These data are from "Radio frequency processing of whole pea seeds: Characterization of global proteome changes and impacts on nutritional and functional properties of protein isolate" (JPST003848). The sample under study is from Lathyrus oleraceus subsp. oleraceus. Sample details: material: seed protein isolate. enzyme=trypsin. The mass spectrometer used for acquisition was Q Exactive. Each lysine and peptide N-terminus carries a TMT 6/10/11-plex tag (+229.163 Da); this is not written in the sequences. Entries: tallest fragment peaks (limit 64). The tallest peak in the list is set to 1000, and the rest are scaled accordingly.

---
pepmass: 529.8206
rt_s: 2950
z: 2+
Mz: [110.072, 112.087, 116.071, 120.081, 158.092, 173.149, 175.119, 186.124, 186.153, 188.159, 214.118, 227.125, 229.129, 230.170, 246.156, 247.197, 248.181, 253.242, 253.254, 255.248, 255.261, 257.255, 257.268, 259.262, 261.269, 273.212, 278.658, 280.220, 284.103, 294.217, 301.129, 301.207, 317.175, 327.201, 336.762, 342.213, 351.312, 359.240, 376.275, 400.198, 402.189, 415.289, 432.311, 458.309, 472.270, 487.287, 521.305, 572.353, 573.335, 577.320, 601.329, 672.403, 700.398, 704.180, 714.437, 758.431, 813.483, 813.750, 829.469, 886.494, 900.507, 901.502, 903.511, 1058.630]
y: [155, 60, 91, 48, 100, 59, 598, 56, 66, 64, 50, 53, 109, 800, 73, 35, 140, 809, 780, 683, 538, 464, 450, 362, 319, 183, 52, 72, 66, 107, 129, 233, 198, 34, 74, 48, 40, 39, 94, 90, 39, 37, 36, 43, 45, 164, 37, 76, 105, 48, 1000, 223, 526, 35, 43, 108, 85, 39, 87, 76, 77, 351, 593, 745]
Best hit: AWNVLAR
Assignment confidence: 0.99
Other contenders: none
Modified residues: only the fixed ones; Matched intensity: 42%; Bonds covered: 6 of 6; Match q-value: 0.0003; Protein: Uncharacterized protein (KIW84_011535, A0A9D5GV44); Position in protein: 25-31; Taxon: Pisum sativum; Measured neutral mass: 1057.627 Da; Residues whose order the peaks leave open: none
What each peak is: {"112.09": "immonium R-NH3", "158.09": "y1-NH3", "175.12": "y1", "229.13": "y2-NH3", "230.17": "tag ion", "246.16": "y2", "273.21": "a1", "301.21": "b1", "327.20": "internal NVL", "342.21": "y3-NH3", "359.24": "y3", "400.20": "internal WNV", "458.31": "y4", "487.29": "b2", "521.31": "parent-NH3 2+", "572.35": "y5", "573.34": "a3", "601.33": "b3", "672.40": "a4", "700.40": "b4", "758.43": "y6", "813.48": "b5", "1058.63": "parent"}